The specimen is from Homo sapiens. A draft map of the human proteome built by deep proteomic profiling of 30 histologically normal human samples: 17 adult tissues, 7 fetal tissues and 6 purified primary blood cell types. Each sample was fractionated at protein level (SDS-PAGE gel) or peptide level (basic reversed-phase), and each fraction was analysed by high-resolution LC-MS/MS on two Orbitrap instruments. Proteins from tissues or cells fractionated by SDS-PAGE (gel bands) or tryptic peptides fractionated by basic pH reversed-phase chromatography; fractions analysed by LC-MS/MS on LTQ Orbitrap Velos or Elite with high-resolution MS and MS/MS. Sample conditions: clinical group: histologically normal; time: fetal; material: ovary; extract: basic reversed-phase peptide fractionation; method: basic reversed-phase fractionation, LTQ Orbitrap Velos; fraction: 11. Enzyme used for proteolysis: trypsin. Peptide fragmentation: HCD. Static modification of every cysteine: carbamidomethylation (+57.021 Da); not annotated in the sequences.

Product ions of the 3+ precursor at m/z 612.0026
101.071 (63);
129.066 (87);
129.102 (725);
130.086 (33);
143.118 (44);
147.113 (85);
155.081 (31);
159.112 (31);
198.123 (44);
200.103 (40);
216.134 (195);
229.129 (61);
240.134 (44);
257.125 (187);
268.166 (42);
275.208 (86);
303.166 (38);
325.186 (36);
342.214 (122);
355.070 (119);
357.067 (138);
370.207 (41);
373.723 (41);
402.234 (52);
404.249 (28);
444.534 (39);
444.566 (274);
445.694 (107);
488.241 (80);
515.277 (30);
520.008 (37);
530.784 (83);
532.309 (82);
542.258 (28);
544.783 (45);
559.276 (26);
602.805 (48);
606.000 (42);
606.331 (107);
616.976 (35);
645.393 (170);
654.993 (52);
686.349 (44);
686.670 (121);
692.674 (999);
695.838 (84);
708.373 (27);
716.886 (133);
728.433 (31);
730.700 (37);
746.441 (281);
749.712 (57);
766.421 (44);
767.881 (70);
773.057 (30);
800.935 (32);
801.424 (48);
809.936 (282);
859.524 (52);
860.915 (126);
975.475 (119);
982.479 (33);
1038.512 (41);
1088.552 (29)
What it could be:
- SKSVKEDSNLTLQEKK, confident, 99%
Theoretical neutral mass: 1832.9844 Da; Error: +0.9 ppm; Intensity explained: 47%; Backbone bonds with an ion: 10 of 15; Source protein: Ras GTPase-activating-like protein IQGAP1 (IQGAP1, P46940); Protein's organism: Homo sapiens
Assignments:
101.071 (63) [Imm-Q];
129.066 (87) [n/a];
129.102 (725) [y_1-18];
130.086 (33) [y_1-17];
143.118 (44) [n/a];
147.113 (85) [y_1];
155.081 (31) [n/a];
159.112 (31) [n/a];
198.123 (44) [b_2-18];
200.103 (40) [n/a];
216.134 (195) [b_2];
229.129 (61) [n/a];
240.134 (44) [n/a];
257.125 (187) [n/a];
268.166 (42) [n/a];
275.208 (86) [y_2];
303.166 (38) [b_3];
325.186 (36) [n/a];
342.214 (122) [n/a];
355.070 (119) [n/a];
357.067 (138) [n/a];
370.207 (41) [n/a];
373.723 (41) [y_6(2+)];
402.234 (52) [b_4];
404.249 (28) [y_3];
444.534 (39) [n/a];
444.566 (274) [n/a];
445.694 (107) [n/a];
488.241 (80) [b_9(2+)];
515.277 (30) [y_4-17];
520.008 (37) [n/a];
530.784 (83) [n/a];
532.309 (82) [y_4];
542.258 (28) [n/a];
544.783 (45) [b_10(2+)];
559.276 (26) [n/a];
602.805 (48) [n/a];
606.000 (42) [precursor-18(3+)];
606.331 (107) [precursor-17(3+)];
616.976 (35) [n/a];
645.393 (170) [y_5];
654.993 (52) [n/a];
686.349 (44) [n/a];
686.670 (121) [n/a];
692.674 (999) [n/a];
695.838 (84) [n/a];
708.373 (27) [y_12-17(2+)];
716.886 (133) [y_12(2+)];
728.433 (31) [y_6-18];
730.700 (37) [n/a];
746.441 (281) [y_6];
749.712 (57) [n/a];
766.421 (44) [y_13(2+)];
767.881 (70) [n/a];
773.057 (30) [n/a];
800.935 (32) [y_14-18(2+)];
801.424 (48) [y_14-17(2+)];
809.936 (282) [y_14(2+)];
859.524 (52) [y_7];
860.915 (126) [n/a];
975.475 (119) [b_9];
982.479 (33) [n/a];
1038.512 (41) [n/a];
1088.552 (29) [b_10]